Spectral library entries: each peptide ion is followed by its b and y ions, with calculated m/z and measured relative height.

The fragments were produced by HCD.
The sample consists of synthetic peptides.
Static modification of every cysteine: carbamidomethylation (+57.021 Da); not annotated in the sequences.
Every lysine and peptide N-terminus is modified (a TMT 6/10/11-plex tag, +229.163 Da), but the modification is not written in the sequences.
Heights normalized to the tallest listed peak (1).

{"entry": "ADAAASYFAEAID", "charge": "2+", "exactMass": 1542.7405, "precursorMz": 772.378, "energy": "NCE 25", "mz": [247.129,318.166,416.234,447.209,487.271,558.308,629.346,716.378,879.441,1026.509,1097.547,1226.589,1297.626], "intensity": [0.28,0.08,0.03,0.05,0.03,0.15,0.33,0.36,1.00,0.56,0.15,0.21,0.26], "assignment": ["y2","y3","b2","y4","b3","b4","b5","b6","b7","b8","b9","b10","b11"]}

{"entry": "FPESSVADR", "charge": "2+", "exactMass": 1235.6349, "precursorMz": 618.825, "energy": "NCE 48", "mz": [175.119,274.145,290.146,361.183,377.239,460.251,474.291,547.283,603.334,634.315,690.366,763.358,777.398,860.411], "intensity": [1.00,0.05,0.07,0.07,0.46,0.03,0.02,0.04,0.10,0.15,0.08,0.03,0.09,0.12], "assignment": ["y1","y5^2","y2","y3","b1","y4","b2","y5","b3","y6","b4","y7","b5","y8"]}

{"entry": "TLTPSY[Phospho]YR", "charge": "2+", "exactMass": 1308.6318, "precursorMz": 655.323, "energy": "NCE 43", "mz": [175.119,331.218,338.182,383.152,444.302,545.350,581.212,668.244,729.434,765.297,866.344,972.464,979.428], "intensity": [1.00,0.88,0.17,0.02,0.69,0.87,0.07,0.06,0.29,0.63,0.17,0.04,0.16], "assignment": ["y1","b1","y2","y5^2","b2","b3","y3","y4","b5","y5","y6","b6","y7"]}

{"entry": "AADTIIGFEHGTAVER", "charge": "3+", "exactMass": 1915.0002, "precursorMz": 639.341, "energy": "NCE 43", "mz": [175.119,301.207,304.162,372.244,385.201,403.230,474.267,487.271,575.315,588.319,632.336,642.843,671.354,701.403,769.395,814.487,871.509,898.438,1018.577,1045.506,1102.528,1147.620,1215.612], "intensity": [0.39,0.11,0.05,0.11,0.15,0.04,0.08,0.80,0.11,1.00,0.51,0.02,0.01,0.50,0.22,0.09,0.17,0.06,0.02,0.03,0.13,0.03,0.04], "assignment": ["y1","b1","y2","b2","y7^2","y3","y4","b3","y5","b4","y6","b10^2","b11^2","b5","y7","b6","b7","y8","b8","y9","y10","b9","y11"]}

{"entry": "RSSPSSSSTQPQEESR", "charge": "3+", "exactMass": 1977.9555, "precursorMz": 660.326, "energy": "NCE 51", "mz": [175.119,193.639,237.155,262.151,280.671,329.198,372.714,373.177,386.271,391.194,416.230,459.746,473.303,503.262,520.236,553.786,560.335,648.295,744.420,745.348,831.452,918.484,974.454,1005.516,1106.564], "intensity": [0.70,0.18,0.06,1.00,0.14,0.05,0.23,0.11,0.22,0.33,0.19,0.19,0.06,0.10,0.23,0.04,0.10,0.26,0.09,0.78,0.10,0.07,0.05,0.04,0.04], "assignment": ["y1","b1^2","b2^2","y2","b3^2","b4^2","b5^2","y6^2","b1","y3","b6^2","b7^2","b2","b8^2","y4","b9^2","b3","y5","b5","y6","b6","b7","y8","b8","b9"]}

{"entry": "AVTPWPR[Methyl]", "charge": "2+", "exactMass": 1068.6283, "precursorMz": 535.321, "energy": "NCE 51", "mz": [189.135,286.187,301.207,400.276,472.267,501.323,569.319,598.376], "intensity": [0.32,0.17,1.00,0.99,0.01,0.94,0.10,0.01], "assignment": ["y1","y2","b1","b2","y3","b3","y4","b4"]}

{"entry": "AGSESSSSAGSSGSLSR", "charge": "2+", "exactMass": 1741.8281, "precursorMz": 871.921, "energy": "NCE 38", "mz": [175.119,262.151,301.207,358.229,445.261,519.289,574.303,606.321,661.335,748.367,750.374,821.411,835.399,908.443,922.432,993.469,995.475,1050.490,1082.507,1137.522,1169.539,1224.554,1281.576,1298.582,1368.608,1385.614,1442.635,1481.692], "intensity": [1.00,0.12,0.88,0.38,0.50,0.25,0.88,0.25,0.38,0.50,0.38,0.38,0.50,0.38,0.62,0.50,0.38,0.50,0.50,0.38,1.00,0.25,0.25,0.38,0.38,0.38,1.00,0.12], "assignment": ["y1","y2","b1","b2","b3","y5","b4","y6","b5","b6","y8","y9","b7","y10","b8","b9","y11","b10","y12","b11","y13","b12","b13","y14","b14","y15","y16","b15"]}

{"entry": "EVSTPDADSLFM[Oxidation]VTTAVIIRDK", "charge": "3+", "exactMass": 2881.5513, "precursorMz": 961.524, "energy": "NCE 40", "mz": [359.213,376.276,458.281,491.303,522.342,545.313,572.866,623.390,646.361,858.441,873.572,929.478,972.640,1043.677,1044.505,1131.537,1144.725,1244.621,1245.773,1344.841], "intensity": [0.66,0.77,0.41,0.14,0.12,0.44,0.23,0.12,1.00,0.48,0.13,0.17,0.08,0.15,0.27,0.33,0.25,0.17,0.42,0.24], "assignment": ["b1","y1","b2","y2","y7^2","b3","y8^2","y9^2","b4","b6","y5","b7","y6","y7","b8","b9","y8","b10","y9","y10"]}

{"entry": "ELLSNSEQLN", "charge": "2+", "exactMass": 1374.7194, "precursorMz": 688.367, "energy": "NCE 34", "mz": [133.061,246.145,359.213,374.203,472.297,585.381,672.413,786.456,873.488,1002.531,1130.589,1243.673], "intensity": [0.49,0.46,0.20,0.06,0.42,1.00,0.54,0.78,0.53,0.94,0.79,0.04], "assignment": ["y1","y2","b1","y3","b2","b3","b4","b5","b6","b7","b8","b9"]}

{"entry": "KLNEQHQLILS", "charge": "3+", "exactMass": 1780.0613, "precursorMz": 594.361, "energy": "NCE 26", "mz": [219.134,472.302,536.332,604.861,668.891,725.433,781.975], "intensity": [0.25,0.12,0.25,1.00,0.69,0.75,0.37], "assignment": ["y2","b4^2","b5^2","b6^2","b7^2","b8^2","b9^2"]}

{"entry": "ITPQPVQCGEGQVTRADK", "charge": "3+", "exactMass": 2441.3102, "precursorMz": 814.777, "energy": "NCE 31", "mz": [343.254,359.724,376.276,410.248,444.302,459.782,491.303,552.322,562.340,645.354,669.413,725.370,789.399,819.489,838.933,887.459,940.996,951.489,976.515,993.593,1000.015,1034.028,1050.539,1103.637,1153.624,1289.701,1339.688,1449.732,1577.790,1773.911], "intensity": [0.49,0.01,0.42,0.02,0.67,0.02,0.03,0.34,0.07,0.06,0.30,0.08,0.09,0.02,0.03,0.52,0.04,0.04,0.03,0.07,1.00,0.38,0.67,0.04,0.03,0.03,0.10,0.03,0.02,0.03], "assignment": ["b1","y4^2","y1","y5^2","b2","y6^2","y2","y8^2","y3","y10^2","b4","y11^2","y12^2","y5","y13^2","y14^2","b15^2","y15^2","b16^2","b7","y16^2","b17^2","y17^2","y8","b8","y10","b10","y11","y12","y14"]}

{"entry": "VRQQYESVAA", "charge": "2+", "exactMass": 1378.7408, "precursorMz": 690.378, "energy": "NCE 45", "mz": [161.092,329.239,452.764,485.340,517.285,560.801,613.398,741.457,904.520,1033.563,1120.595], "intensity": [0.25,0.15,0.16,0.11,1.00,0.47,0.15,0.08,0.06,0.21,0.08], "assignment": ["y2","b1","b5^2","b2","b6^2","b7^2","b3","b4","b5","b6","b7"]}

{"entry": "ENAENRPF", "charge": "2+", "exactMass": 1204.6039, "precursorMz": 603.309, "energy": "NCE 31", "mz": [166.086,263.139,359.213,472.243,473.256,520.770,533.283,544.293,662.326,673.335,733.363,787.378,847.406,943.479], "intensity": [0.02,0.37,0.13,1.00,0.08,0.07,0.43,0.15,0.03,0.53,0.06,0.17,0.20,0.03], "assignment": ["y1","y2","b1","b6^2","b2","b7^2","y4","b3","y5","b4","y6","b5","y7","b6"]}

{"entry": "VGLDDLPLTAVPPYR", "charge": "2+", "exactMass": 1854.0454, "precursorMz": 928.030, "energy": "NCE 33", "mz": [175.119,329.239,386.260,435.235,499.344,532.288,614.371,631.356,702.393,729.398,803.441,842.482,916.525,939.535,1013.578,1052.619,1126.662,1153.667,1224.704,1241.689,1323.772,1356.716,1469.800,1526.821], "intensity": [0.16,0.32,0.14,0.02,0.13,0.64,0.42,0.07,0.08,1.00,0.06,0.49,0.02,0.02,0.48,0.08,0.82,0.09,0.19,0.38,0.30,0.16,0.07,0.37], "assignment": ["y1","b1","b2","y3","b3","y4","b4","y5","y6","b5","y7","b6","y8","b7","y9","b8","y10","b9","b10","y11","b11","y12","y13","y14"]}